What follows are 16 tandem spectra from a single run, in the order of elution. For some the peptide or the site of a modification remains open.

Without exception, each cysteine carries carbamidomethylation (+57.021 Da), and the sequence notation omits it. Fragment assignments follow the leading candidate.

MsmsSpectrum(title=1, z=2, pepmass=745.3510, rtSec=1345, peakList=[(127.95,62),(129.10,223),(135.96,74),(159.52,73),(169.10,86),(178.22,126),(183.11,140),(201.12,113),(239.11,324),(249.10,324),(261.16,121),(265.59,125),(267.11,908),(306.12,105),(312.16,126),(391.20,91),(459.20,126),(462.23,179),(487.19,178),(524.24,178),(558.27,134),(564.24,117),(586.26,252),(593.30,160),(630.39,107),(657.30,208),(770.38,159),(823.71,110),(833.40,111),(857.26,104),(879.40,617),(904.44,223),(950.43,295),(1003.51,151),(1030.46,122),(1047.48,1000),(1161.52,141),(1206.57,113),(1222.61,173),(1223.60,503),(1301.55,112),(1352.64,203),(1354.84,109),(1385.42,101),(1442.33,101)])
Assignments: y1-H2O+ = 129.10, a2+ = 239.11, b2-H2O+ = 249.10, y2+ = 261.16, b2+ = 267.11, b3-H2O+ = 306.12, int(GYVA) = 391.20, a4+ = 459.20, y4+ = 462.23, b4+ = 487.19, a5+ = 558.27, b5+ = 586.26, b6+ = 657.30, b7+ = 770.38, y7+ = 833.40, y8+ = 904.44, y9+ = 1003.51, y11-NH3+ = 1206.57, y11+ = 1223.60, y12+ = 1352.64
Candidates: {"HEGYVALQ(deam)ESNNK": "75%", "HEGYVALQESN(deam)NK": "20%"}
The peaks do not settle the modification site.

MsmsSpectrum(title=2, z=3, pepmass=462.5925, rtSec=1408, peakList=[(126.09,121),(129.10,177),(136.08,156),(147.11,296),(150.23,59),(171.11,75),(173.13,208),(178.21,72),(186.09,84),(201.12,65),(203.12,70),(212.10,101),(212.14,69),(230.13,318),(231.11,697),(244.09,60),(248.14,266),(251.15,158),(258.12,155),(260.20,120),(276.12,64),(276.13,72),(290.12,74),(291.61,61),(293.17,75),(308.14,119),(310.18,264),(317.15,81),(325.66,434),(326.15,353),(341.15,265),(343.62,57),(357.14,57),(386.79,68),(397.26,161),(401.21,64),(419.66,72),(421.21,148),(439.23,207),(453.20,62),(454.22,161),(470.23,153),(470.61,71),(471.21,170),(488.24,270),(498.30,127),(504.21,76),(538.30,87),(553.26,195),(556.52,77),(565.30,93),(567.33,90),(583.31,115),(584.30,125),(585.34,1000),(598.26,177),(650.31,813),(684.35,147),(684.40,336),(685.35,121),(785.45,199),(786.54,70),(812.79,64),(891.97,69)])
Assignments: y1-H2O+ = 129.10, y1+ = 147.11, b1+ = 171.11, y2+ = 260.20, y5++ = 293.17, int(STH-H2O) = 308.14, int(STH) = 326.15, y3+ = 397.26, b3+ = 401.21, int(STHL) = 439.23, b4-H2O+ = 470.23, b4-NH3+ = 471.21, b4+ = 488.24, y4+ = 498.30, y5-H2O+ = 567.33, b5-H2O+ = 583.31, b5-NH3+ = 584.30, y5+ = 585.34, b6-H2O+ = 684.35, y6+ = 684.40, b6-NH3+ = 685.35, y7+ = 785.45
Candidates: {"(ac)-KTESLTVSTHLK": "90%"}
PTMs: acetylation on the N-terminus
Elemental formula: C60H104N16O21
Calculated mass: 1384.7562 Da
Error: -0.4 ppm

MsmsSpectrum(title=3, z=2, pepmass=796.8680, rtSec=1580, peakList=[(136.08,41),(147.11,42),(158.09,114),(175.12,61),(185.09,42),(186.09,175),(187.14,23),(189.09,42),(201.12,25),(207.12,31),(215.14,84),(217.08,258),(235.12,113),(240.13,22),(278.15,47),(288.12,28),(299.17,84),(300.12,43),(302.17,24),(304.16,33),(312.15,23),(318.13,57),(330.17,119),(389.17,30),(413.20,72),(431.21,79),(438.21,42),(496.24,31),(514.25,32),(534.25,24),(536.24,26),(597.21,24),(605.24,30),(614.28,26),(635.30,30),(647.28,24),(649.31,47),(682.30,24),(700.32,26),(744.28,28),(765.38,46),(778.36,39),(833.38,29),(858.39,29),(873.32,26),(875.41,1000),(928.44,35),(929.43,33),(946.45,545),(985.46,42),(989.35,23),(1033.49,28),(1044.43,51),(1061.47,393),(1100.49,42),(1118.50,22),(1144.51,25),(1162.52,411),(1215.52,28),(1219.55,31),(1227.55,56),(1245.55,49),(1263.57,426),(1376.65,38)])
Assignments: y1-NH3+ = 158.09, y1+ = 175.12, int(IT-CO) = 187.14, a2+ = 189.09, int(IT) = 215.14, b2+ = 217.08, int(TDA) = 288.12, int(TTD-H2O) = 300.12, a3+ = 302.17, y2+ = 304.16, b3-H2O+ = 312.15, int(TTD) = 318.13, b3+ = 330.17, int(TTDA) = 389.17, b4-H2O+ = 413.20, b4+ = 431.21, y7++ = 438.21, b5-H2O+ = 514.25, y4+ = 534.25, y5+ = 635.30, b7-H2O+ = 700.32, y6+ = 778.36, y7-NH3+ = 858.39, y7+ = 875.41, y8-H2O+ = 928.44, y8+ = 946.45, y9+ = 1061.47, y10-H2O+ = 1144.51, y10+ = 1162.52, y11-H2O+ = 1245.55, y11+ = 1263.57, y12+ = 1376.65
Candidates: {"TDITTDAPE(me)TTEER": "75%", "TDITTDAPETTE(me)ER": "10%", "none of these": "15%"}
The peaks do not settle the modification site.

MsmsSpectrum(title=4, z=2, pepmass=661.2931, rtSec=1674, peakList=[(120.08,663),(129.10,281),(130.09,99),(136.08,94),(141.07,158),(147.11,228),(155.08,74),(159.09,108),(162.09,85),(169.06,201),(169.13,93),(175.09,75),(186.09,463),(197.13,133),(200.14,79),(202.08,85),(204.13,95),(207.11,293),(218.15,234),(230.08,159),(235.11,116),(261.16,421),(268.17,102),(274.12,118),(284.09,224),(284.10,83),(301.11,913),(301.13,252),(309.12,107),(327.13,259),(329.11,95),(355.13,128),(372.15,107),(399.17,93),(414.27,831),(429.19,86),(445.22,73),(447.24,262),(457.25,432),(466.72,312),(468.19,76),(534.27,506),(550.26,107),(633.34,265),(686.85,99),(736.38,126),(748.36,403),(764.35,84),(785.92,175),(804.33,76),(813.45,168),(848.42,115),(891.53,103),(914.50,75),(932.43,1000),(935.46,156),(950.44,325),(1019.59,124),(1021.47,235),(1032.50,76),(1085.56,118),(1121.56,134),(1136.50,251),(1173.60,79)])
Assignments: y1-H2O+ = 129.10, y1-NH3+ = 130.09, y1+ = 147.11, imm W = 159.09, b2-NH3+ = 169.06, b2+ = 186.09, int(ND-CO) = 202.08, y2+ = 204.13, int(ND) = 230.08, y3+ = 261.16, int(AW(ox)) = 274.12, b3-NH3+ = 284.09, b3+ = 301.11, int(WGG) = 301.13, b4-NH3+ = 355.13, b4+ = 372.15, y4+ = 447.24, y8-H2O++ = 466.72, y5+ = 534.27, y6+ = 633.34, y7+ = 748.36, y8-H2O+ = 932.43, y8+ = 950.44, y9+ = 1021.47, y10+ = 1136.50
Candidates: {"ANDAW(ox)DVSWGGK": "75%", "none of these": "25%"}

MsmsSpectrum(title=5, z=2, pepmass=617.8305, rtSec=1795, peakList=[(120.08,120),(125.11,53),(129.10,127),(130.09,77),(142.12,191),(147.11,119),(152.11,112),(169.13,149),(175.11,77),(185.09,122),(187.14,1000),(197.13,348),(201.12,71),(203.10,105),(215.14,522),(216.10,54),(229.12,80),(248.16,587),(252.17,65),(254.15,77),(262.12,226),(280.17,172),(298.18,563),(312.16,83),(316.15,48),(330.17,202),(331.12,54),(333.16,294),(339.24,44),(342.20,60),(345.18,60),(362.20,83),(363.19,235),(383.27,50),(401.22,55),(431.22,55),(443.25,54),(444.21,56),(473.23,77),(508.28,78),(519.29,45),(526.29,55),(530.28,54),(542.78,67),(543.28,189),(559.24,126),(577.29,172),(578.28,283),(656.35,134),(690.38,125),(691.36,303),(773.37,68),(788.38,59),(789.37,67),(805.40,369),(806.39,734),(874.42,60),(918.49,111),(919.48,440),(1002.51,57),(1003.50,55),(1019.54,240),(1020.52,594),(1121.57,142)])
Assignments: y1-H2O+ = 129.10, y1-NH3+ = 130.09, y1+ = 147.11, int(TT-CO) = 175.11, int(TT-H2O) = 185.09, a2+ = 187.14, b2-H2O+ = 197.13, int(LS) = 201.12, int(TT) = 203.10, b2+ = 215.14, int(SQ) = 216.10, int(LD) = 229.12, y2+ = 248.16, b3-H2O+ = 298.18, int(TLD-H2O) = 312.16, int(DLS) = 316.15, int(TLD) = 330.17, int(SQN(deam)) = 331.12, int(LDL) = 342.20, y3-H2O+ = 345.18, y3+ = 363.19, int(TTLD) = 431.22, int(TLDL) = 443.25, int(DLSQ) = 444.21, y4-H2O+ = 473.23, b5-H2O+ = 526.29, y5+ = 578.28, y6+ = 691.36, y7-H2O+ = 788.38, y7-NH3+ = 789.37, y7+ = 806.39, y8+ = 919.48, y9-H2O+ = 1002.51, y9-NH3+ = 1003.50, y9+ = 1020.52, y10+ = 1121.57
Candidates: {"LTTLDLSQN(deam)TK": "90%", "LTTLDLSQ(deam)NTK": "5%"}
The peaks do not settle the modification site.
PTMs: deamidation on N9
Elemental formula: C52H91N13O21
Calculated mass: 1233.6452 Da
Error: +1.0 ppm

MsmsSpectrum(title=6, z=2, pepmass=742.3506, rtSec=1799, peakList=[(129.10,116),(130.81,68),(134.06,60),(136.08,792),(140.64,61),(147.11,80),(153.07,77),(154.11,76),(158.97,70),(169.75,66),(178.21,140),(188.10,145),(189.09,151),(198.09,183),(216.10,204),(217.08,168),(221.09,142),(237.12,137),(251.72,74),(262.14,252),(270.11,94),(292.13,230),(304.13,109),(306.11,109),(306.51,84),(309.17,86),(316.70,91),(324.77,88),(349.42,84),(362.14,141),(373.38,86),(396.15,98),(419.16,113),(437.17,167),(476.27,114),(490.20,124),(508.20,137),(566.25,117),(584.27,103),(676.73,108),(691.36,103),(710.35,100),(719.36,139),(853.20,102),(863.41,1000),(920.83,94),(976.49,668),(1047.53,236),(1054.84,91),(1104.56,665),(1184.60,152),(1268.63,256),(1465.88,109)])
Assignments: y1-H2O+ = 129.10, imm Y = 136.08, y1+ = 147.11, int(NT-CO) = 188.10, a2+ = 189.09, int(NT-H2O) = 198.09, int(NT) = 216.10, b2+ = 217.08, int(YG) = 221.09, y2+ = 262.14, int(YGA) = 292.13, b3-H2O+ = 362.14, b4-H2O+ = 419.16, b4+ = 437.17, y4+ = 476.27, b5-H2O+ = 490.20, b5+ = 508.20, y6+ = 691.36, y8+ = 863.41, y9+ = 976.49, y10+ = 1047.53, y11+ = 1104.56
Candidates: {"N(deam)TYGALGDNTTIDK": "90%"}
PTMs: deamidation on N1
Elemental formula: C62H98N16O26
Calculated mass: 1482.6838 Da
Error: +1.9 ppm

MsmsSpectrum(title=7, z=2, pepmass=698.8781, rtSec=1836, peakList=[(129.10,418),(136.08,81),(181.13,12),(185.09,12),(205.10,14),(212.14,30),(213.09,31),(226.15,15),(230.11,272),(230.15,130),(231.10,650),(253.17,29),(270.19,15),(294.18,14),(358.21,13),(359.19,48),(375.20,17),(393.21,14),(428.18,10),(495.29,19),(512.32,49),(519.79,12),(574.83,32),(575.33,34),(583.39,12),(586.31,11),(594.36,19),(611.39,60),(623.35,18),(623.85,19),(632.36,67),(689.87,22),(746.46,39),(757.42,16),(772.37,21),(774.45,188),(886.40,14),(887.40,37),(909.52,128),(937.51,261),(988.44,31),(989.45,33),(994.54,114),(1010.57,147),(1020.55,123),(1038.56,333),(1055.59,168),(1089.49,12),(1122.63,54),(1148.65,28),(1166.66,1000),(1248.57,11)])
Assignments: imm Y = 136.08, int(TK-H2O) = 212.14, y2-H2O+ = 213.09, int(KP) = 226.15, int(TK) = 230.15, y2+ = 231.10, b2-NH3+ = 253.17, b2+ = 270.19, y3+ = 359.19, int(YTK-H2O) = 375.20, int(YTK) = 393.21, int(YYT) = 428.18, b4-NH3+ = 495.29, b4+ = 512.32, b8++ = 519.79, b9-H2O++ = 574.83, b9-H2O++ iso1 = 575.33, a5+ = 583.39, b5-NH3+ = 594.36, b5+ = 611.39, b10-H2O++ = 623.35, b10-H2O++ iso1 = 623.85, b10++ = 632.36, prec-H2O++ = 689.87, a6+ = 746.46, b6-NH3+ = 757.42, b6+ = 774.45, a7+ = 909.52, b7+ = 937.51, a8+ = 1010.57, b8-H2O+ = 1020.55, b8+ = 1038.56, b9-H2O+ = 1148.65, b9+ = 1166.66
Candidates: {"LRLEVYYTKPN(deam)": "99%"}
PTMs: deamidation on N11
Elemental formula: C65H101N15O19
Calculated mass: 1395.7398 Da
Error: +1.3 ppm

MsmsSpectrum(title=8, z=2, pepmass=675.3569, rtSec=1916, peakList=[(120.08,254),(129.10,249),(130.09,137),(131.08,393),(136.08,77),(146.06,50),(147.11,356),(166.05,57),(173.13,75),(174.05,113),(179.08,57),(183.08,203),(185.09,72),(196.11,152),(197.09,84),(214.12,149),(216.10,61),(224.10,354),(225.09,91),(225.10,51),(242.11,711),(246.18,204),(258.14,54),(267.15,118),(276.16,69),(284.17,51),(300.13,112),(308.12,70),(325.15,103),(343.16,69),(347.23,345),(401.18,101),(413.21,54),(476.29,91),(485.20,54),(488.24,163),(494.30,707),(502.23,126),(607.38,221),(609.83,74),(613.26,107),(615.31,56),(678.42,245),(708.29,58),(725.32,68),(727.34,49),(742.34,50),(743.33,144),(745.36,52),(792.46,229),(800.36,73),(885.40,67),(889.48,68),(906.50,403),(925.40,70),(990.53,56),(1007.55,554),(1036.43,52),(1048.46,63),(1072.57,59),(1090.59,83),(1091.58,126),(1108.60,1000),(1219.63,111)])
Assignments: imm F = 120.08, y1-H2O+ = 129.10, y1-NH3+ = 130.09, y1+ = 147.11, a2+ = 214.12, int(TN) = 216.10, b2-H2O+ = 224.10, b2-NH3+ = 225.09, b2+ = 242.11, y2+ = 246.18, int(NNA) = 300.13, b3-H2O+ = 325.15, b3+ = 343.16, y3+ = 347.23, int(TNNA) = 401.18, int(NNAI) = 413.21, y4-H2O+ = 476.29, y4+ = 494.30, y5+ = 607.38, y11-H2O++ = 609.83, y6+ = 678.42, b7-H2O+ = 725.32, b7+ = 743.33, y7+ = 792.46, y8-NH3+ = 889.48, y8+ = 906.50, y9-NH3+ = 990.53, y9+ = 1007.55, y10-H2O+ = 1090.59, y10-NH3+ = 1091.58, y10+ = 1108.60, y11-NH3+ = 1219.63
Candidates: {"(ac)-AQTTNNAIFTVK": "80%", "none of these": "20%"}

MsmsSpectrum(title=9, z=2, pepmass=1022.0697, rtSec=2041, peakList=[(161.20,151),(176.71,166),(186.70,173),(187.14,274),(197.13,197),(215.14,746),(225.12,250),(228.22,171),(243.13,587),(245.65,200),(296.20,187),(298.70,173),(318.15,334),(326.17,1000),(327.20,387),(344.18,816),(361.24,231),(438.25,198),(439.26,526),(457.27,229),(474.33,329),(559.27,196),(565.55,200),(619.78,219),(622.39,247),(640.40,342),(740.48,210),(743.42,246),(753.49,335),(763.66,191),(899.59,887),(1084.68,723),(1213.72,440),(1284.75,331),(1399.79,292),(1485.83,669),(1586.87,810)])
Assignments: a2+ = 215.14, b2-H2O+ = 225.12, b2+ = 243.13, b3-H2O+ = 326.17, int(PTK) = 327.20, b3+ = 344.18, y3+ = 361.24, b4-H2O+ = 439.26, b4+ = 457.27, y4+ = 474.33, int(PTKVLT) = 640.40, y14++ = 743.42, y8+ = 899.59, y10+ = 1084.68, y11+ = 1213.72, y12+ = 1284.75, y14+ = 1485.83, y15+ = 1586.87
Candidates: {"(ac)-TVTITSNAEGQPTKVLTIK": "90%"}
PTMs: acetylation on the N-terminus
Elemental formula: C89H155N23O31
Calculated mass: 2042.1259 Da
Error: -0.5 ppm

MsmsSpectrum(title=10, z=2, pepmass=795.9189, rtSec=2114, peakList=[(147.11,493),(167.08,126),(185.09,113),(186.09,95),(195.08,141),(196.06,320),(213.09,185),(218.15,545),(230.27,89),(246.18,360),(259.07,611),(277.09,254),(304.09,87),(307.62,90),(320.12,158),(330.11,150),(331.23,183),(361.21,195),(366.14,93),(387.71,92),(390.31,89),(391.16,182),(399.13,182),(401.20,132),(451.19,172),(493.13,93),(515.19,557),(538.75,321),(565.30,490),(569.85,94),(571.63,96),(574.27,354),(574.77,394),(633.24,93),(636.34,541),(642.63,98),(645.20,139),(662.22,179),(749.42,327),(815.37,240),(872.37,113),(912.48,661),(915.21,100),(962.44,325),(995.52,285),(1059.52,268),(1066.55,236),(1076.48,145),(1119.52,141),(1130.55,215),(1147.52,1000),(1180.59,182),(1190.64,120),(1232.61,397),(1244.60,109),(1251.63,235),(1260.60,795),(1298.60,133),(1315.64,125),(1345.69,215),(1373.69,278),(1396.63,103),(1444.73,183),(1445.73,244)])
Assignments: y1+ = 147.11, y2+ = 218.15, y3+ = 331.23, b3+ = 401.20, b9++ = 538.75, b10++ = 574.27, b10++ iso1 = 574.77, b7+ = 815.37, b8+ = 962.44, b9+ = 1076.48, b10+ = 1147.52, y11+ = 1190.64, a11+ = 1232.61, b11+ = 1260.60, a12+ = 1345.69, b12+ = 1373.69, b13+ = 1444.73, b13+ iso1 = 1445.73
Candidates: {"(+26)-AM(ox)RPSETFNAIIAK": "50%", "none of these": "50%"}

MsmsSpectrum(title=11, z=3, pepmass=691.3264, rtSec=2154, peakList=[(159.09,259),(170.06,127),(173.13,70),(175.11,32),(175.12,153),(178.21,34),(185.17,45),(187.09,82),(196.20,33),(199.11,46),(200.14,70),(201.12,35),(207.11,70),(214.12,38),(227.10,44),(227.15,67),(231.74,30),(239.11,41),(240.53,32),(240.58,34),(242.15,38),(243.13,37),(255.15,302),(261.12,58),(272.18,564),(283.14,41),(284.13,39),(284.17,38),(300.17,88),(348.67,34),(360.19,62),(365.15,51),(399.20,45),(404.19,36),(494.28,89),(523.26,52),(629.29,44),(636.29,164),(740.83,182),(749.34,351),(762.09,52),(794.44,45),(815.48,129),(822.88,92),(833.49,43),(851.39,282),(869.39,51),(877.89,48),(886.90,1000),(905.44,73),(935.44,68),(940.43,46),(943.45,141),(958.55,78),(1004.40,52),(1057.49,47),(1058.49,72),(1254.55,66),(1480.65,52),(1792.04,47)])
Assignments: imm W = 159.09, y1+ = 175.12, int(PE-CO) = 199.11, int(PE) = 227.10, int(IAG) = 242.15, a2+ = 272.18, int(PEG) = 284.13, b2+ = 300.17, y3+ = 494.28, y10++ = 636.29, y12-NH3++ = 740.83, y12++ = 749.34, y13++ = 822.88, y14++ = 851.39, y6-NH3+ = 869.39, y15-H2O++ = 877.89, y15++ = 886.90, y7-NH3+ = 940.43, y16++ = 943.45, y10-NH3+ = 1254.55, y12-NH3+ = 1480.65
Candidates: {"WIAGFPEGQEAW(kyn)SDYRR": "85%", "none of these": "15%"}
PTMs: oxidation to kynurenine on W12
Elemental formula: C94H130N26O28
Calculated mass: 2070.9548 Da
Error: +1.2 ppm

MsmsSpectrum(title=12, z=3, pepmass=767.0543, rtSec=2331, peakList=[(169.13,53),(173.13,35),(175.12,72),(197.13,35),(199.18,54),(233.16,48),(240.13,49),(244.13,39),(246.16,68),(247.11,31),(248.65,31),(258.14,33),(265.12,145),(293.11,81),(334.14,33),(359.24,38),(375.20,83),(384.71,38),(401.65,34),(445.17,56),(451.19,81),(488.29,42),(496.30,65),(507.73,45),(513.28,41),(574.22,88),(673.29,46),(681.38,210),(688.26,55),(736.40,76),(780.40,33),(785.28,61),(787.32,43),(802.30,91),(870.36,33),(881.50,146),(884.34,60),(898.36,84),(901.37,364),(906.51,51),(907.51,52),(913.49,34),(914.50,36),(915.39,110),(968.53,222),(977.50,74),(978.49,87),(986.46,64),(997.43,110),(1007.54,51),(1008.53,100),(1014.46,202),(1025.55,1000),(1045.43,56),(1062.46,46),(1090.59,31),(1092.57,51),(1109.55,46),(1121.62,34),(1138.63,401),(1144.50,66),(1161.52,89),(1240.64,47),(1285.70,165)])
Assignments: a2+ = 169.13, y1+ = 175.12, b2+ = 197.13, int(IGS-H2O) = 240.13, y2+ = 246.16, y4++ = 248.65, int(IGS) = 258.14, y3+ = 359.24, int(NLF) = 375.20, y7++ = 384.71, int(PEW(diox)) = 445.17, int(NLFI) = 488.29, y4+ = 496.30, y10++ = 513.28, int(PEW(diox)E) = 574.22, b5+ = 673.29, y6+ = 681.38, int(PEW(diox)EN) = 688.26, b6+ = 787.32, int(PEW(diox)ENN) = 802.30, y8+ = 881.50, b7-NH3+ = 884.34, b7+ = 901.37, y9+ = 968.53, y17-H2O++ = 978.49, a8+ = 986.46, b8-NH3+ = 997.43, y10-H2O+ = 1007.54, y10-NH3+ = 1008.53, b8+ = 1014.46, y10+ = 1025.55, y11+ = 1138.63, b9-NH3+ = 1144.50, b9+ = 1161.52, y12+ = 1285.70
Candidates: {"VPEW(diox)ENNLFIGSLSGQHIAR": "85%", "none of these": "15%"}
PTMs: dioxidation on W4
Elemental formula: C102H155N29O32
Calculated mass: 2298.1393 Da
Error: +0.8 ppm

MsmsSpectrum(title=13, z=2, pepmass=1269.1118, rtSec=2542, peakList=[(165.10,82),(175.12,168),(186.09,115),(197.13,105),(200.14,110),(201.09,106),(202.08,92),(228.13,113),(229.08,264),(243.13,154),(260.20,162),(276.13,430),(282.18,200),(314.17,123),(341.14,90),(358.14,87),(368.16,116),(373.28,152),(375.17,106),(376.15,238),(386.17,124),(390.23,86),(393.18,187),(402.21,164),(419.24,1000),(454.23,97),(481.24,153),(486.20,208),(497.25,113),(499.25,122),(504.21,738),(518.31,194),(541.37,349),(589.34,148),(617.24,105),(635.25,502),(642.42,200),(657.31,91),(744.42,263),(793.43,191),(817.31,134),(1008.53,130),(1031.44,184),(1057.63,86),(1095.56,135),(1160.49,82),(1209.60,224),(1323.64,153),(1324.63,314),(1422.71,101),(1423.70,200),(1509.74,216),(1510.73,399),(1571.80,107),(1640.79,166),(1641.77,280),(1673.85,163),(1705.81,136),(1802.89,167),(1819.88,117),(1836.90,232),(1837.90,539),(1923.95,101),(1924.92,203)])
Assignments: y1+ = 175.12, b2+ = 201.09, int(GFA) = 276.13, b4-H2O+ = 368.16, b4+ = 386.17, y3-NH3+ = 402.21, y3+ = 419.24, b5-H2O+ = 481.24, b5+ = 499.25, y4+ = 518.31, y5+ = 589.34, y7+ = 793.43, y9+ = 1008.53, y10+ = 1095.56, y11+ = 1209.60, y12+ = 1324.63, y13+ = 1423.70, y14+ = 1510.73, y15+ = 1641.77, y17-H2O+ = 1819.88, y17+ = 1837.90, y18+ = 1924.92
Candidates: {"EAANLNSPVMSVN(deam)NSSQGFAVPFR": "90%"}
PTMs: deamidation on N13
Elemental formula: C109H169N31O37S
Calculated mass: 2536.2016 Da
Error: +2.9 ppm

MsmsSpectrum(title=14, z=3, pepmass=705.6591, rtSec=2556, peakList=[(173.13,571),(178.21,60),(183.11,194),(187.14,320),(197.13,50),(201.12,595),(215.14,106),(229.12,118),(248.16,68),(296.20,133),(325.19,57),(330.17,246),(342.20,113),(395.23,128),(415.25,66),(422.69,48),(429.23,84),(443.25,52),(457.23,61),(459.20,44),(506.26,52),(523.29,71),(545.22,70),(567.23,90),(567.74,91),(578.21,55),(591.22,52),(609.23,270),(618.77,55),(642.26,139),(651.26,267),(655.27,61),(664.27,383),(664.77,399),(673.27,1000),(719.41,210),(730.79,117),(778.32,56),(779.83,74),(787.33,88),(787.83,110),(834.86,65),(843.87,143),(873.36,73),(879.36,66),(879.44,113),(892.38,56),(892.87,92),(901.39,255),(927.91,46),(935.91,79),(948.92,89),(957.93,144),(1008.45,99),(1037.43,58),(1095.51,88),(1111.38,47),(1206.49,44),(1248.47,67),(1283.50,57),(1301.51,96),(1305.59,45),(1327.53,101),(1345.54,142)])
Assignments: a2+ = 173.13, b2-H2O+ = 183.11, int(TL-CO) = 187.14, int(PV) = 197.13, b2+ = 201.12, int(TL) = 215.14, int(LD) = 229.12, y2+ = 248.16, b3-H2O+ = 296.20, int(PVQ) = 325.19, int(TLD) = 330.17, int(LDI) = 342.20, y3+ = 395.23, b4+ = 429.23, int(TLDI) = 443.25, int(DIID) = 457.23, y4-NH3+ = 506.26, y4+ = 523.29, y9++ = 567.23, y9++ iso1 = 567.74, y11-H2O++ = 664.27, y11-NH3++ = 664.77, y11++ = 673.27, y6+ = 719.41, y12++ = 730.79, y13-H2O++ = 778.32, y13++ = 787.33, y13++ iso1 = 787.83, y14-H2O++ = 834.86, y14++ = 843.87, y7+ = 879.44, y15-H2O++ = 892.38, y15-NH3++ = 892.87, y15++ = 901.39, y16-H2O++ = 948.92, y16++ = 957.93, y17++ = 1008.45, y11-H2O+ = 1327.53, y11+ = 1345.54
Candidates: {"VTLDIIDPDTDCPVQFTK + a calcium ion in place of two protons (+37.947 Da) (site open)": "90%"}

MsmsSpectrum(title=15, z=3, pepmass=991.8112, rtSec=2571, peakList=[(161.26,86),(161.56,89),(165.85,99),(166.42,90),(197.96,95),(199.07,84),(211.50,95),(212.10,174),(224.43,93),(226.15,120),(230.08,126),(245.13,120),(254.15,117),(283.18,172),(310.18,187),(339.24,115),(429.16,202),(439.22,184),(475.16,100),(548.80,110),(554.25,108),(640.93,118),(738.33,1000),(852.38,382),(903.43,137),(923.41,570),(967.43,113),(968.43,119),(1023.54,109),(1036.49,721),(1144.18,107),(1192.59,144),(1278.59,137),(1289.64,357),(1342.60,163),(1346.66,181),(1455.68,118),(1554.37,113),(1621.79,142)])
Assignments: int(NP) = 212.10, b3+ = 230.08, int(PF) = 245.13, int(PGV) = 254.15, y2+ = 310.18, int(PSDE) = 429.16, y3+ = 439.22, y4+ = 554.25, y6+ = 738.33, y7+ = 852.38, b9-CH4SO+ = 903.43, y8+ = 923.41, b9+ = 967.43, b9+ iso1 = 968.43, y9+ = 1036.49, y11+ = 1192.59, b12-CH4SO+ = 1278.59, y12+ = 1289.64, b12+ = 1342.60, y13+ = 1346.66, b13+ = 1455.68
Candidates: {"GN(deam)GASM(ox)YIRPFMIATGPGVIANPSDEYK": "90%", "GN(deam)GASMYIRPFM(ox)IATGPGVIANPSDEYK": "5%"}
The peaks do not settle the modification site.
PTMs: deamidation on N2 and oxidation on M6
Elemental formula: C131H201N33O42S2
Calculated mass: 2972.4048 Da
Error: +2.3 ppm

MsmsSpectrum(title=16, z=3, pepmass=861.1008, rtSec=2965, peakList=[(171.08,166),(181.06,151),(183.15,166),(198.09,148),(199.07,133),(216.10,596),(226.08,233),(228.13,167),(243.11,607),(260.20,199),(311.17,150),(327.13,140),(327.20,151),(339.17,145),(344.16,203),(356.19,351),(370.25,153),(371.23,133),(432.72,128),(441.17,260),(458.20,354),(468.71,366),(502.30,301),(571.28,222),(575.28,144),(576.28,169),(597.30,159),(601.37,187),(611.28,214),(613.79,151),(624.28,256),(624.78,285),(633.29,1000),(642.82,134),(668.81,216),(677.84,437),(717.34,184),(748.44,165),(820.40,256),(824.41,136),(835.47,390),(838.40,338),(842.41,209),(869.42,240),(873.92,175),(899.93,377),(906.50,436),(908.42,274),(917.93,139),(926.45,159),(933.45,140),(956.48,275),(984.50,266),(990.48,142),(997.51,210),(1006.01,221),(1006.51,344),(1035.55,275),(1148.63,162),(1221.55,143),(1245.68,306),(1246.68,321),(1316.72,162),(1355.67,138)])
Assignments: b2-H2O+ = 198.09, b2-NH3+ = 199.07, b2+ = 216.10, y2+ = 260.20, b3-NH3+ = 327.13, int(NIV) = 327.20, b3+ = 344.16, int(QNI) = 356.19, y3-H2O+ = 370.25, y3-NH3+ = 371.23, b4-NH3+ = 441.17, b4+ = 458.20, y4+ = 502.30, b5+ = 571.28, y5+ = 601.37, y6+ = 748.44, y7+ = 835.47, y16++ = 899.93, y8+ = 906.50, y17++ = 956.48, y18-NH3++ = 997.51, y18++ = 1006.01, y18++ iso1 = 1006.51, y9+ = 1035.55, y10+ = 1148.63, y11+ = 1245.68, y11+ iso1 = 1246.68, y12+ = 1316.72
Candidates: {"TNQNIVLDLTDAPLEASFVNQIK plus a potassium ion in place of a proton (+37.956 Da), site not determined": "90%"}

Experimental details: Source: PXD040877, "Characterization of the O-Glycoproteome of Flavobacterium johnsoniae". Organism of origin: Flavobacterium johnsoniae UW101. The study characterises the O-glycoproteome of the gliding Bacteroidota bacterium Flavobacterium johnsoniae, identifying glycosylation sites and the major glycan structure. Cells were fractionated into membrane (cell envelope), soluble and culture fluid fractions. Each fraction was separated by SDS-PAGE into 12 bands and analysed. Recorded for this sample: strain: UW101; extract: SDS-PAGE gel bands, trypsin digest. The peptides result from digestion with trypsin. The instrument in this experiment was Orbitrap Fusion Lumos.